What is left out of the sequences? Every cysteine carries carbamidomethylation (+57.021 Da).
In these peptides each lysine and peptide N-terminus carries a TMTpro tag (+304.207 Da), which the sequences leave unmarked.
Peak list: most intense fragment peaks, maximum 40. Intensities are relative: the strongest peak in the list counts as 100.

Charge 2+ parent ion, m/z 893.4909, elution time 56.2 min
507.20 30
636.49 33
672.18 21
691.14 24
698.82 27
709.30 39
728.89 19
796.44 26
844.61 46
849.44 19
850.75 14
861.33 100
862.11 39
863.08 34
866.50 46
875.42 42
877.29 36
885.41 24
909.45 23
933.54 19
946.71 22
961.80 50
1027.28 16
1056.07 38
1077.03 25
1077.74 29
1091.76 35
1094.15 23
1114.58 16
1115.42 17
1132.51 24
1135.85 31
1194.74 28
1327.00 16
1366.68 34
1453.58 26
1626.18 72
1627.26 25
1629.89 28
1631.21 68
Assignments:
y3 +EEK	709.30
y4 +S	796.44
y5 +L	909.45
y9	1366.68
b2 +DS	507.20
b3 +E	636.49
b5 +LQ	877.29
b7 +LS	1077.74
y7-H2O	1132.51
a5	849.44
precursor-NH3²⁺	885.41
Putative peptide: DSELQLSEEK (confidence 98%)
Formula: C64[13C]14H130N14[15N]4O28; Precursor mass error: +1.1 ppm; Matched intensity: 25%; Cleavages seen: 6 of 9; Organism: Mus musculus; Order not fixed by the main ion series: L4-Q5, E8-K10

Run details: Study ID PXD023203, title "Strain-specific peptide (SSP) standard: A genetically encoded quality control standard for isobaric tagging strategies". Sample species: Mus musculus. Experimental condition: material: liver; mixed channels: liver from 8 mouse strains (129S1/SvImJ, A/J, C57BL/6J, CAST/EiJ, NOD/ShiLtJ, NZO/HlLtJ, PWK/PhJ, WSB/EiJ). Proteins were cut into peptides with trypsin. Acquisition details: instrument Orbitrap Eclipse, fragmentation CID. MS2 resolution: low (0.5 m/z tolerance).